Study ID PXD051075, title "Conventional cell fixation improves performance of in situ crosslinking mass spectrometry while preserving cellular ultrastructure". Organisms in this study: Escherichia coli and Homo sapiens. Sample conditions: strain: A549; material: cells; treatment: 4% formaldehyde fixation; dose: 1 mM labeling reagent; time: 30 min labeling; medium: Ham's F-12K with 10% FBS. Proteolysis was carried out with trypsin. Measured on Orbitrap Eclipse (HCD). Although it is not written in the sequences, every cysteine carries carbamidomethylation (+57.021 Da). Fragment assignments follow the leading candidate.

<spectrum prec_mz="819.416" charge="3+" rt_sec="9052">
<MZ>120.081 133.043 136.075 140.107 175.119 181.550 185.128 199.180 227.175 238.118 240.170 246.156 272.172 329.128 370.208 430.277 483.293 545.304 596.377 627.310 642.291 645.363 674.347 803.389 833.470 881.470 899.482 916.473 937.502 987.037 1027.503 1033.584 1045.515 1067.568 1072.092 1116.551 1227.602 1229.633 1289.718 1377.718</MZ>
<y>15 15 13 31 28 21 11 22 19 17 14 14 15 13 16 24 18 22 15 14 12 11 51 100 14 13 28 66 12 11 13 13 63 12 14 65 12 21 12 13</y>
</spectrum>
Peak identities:
m/z 175.119: y1
m/z 246.156: y2
m/z 430.277: y3
m/z 545.304: y4
m/z 674.347: y5
m/z 803.389: y6
m/z 916.473: y7
m/z 1045.515: y8
m/z 1116.551: y9
m/z 1229.633: y10
m/z 227.175: b2
m/z 483.293: b5
m/z 596.377: b6
m/z 899.482: b9
m/z 1067.568: b11
m/z 1227.602: b12
m/z 1027.503: y8-H2O
m/z 881.470: b9-H2O
m/z 199.180: a2
m/z 185.128: int IA
m/z 329.128: int PAC
m/z 370.208: int IANA
m/z 642.291: int PACLAE
m/z 133.043: imm(C(cam))
Peptide: IIANALSSEPACLAEIEEDK(prop)AR
Reliability: 90%
Molecular formula: C104H174N28O38S
Monoisotopic mass: 2455.2265 Da
Share of listed intensity explained: 74%
Organism: Homo sapiens
Measured neutral mass: 2455.226 Da
Stretches of unproven order: A3-A5, S7-E9, P10-A11